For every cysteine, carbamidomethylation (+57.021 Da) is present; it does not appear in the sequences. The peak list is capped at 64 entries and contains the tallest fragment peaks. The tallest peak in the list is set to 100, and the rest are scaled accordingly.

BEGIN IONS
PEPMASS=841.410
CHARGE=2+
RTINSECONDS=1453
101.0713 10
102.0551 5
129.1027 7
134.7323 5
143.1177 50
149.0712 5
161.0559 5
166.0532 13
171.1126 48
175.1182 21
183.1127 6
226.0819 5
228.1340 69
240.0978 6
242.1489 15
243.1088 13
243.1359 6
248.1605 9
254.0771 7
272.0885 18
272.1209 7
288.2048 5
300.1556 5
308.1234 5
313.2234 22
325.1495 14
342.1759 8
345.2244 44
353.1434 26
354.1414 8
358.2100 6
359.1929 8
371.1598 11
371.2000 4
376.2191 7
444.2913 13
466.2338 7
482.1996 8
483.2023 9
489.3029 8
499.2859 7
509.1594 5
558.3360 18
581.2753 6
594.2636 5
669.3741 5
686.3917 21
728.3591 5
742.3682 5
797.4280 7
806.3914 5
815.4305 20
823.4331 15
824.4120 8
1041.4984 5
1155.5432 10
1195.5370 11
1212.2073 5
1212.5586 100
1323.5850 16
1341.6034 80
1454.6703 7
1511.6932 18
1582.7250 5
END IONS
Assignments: imm Q (101.0713) | imm E (102.0551) | a2 (143.1177) | b2 (171.1126) | y1 (175.1182) | b3 (228.1340) | int. AGL (242.1489) | int. QN (243.1088) | int. LE (243.1359) | y2 (288.2048) | int. GLE (300.1556) | int. QNV (342.1759) | y3 (345.2244) | y4 (444.2913) | y5 (558.3360) | y6-NH3 (669.3741) | y6 (686.3917) | y7-H2O (797.4280) | y7 (815.4305) | y9-NH3 (1041.4984) | y10 (1155.5432) | y11-NH3 (1195.5370) | y11 (1212.5586) | y12-H2O (1323.5850) | y12 (1341.6034) | y13 (1454.6703) | y14 (1511.6932) | y15 (1582.7250)
Call: VAGLEGD[Dehydrated]NEEQNVGIR [likely, 80%] / VAGLEGDNE[Dehydrated]EQNVGIR [unlikely, 5%]
Protein's organism: Vibrio anguillarum
Observed mass: 1680.805 Da

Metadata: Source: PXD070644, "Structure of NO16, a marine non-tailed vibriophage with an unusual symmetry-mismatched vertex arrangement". Species listed for the study: Vibrio anguillarum and Elsinorevirus NO16. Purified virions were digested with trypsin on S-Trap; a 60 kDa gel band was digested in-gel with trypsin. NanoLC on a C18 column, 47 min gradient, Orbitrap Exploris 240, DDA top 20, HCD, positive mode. The sample: material: SDS-PAGE gel band (60 kDa) of purified phage preparation; extract: in-gel trypsin digestion. For digestion, trypsin was used. The instrument in this experiment was Orbitrap Exploris 240; ions were fragmented by HCD.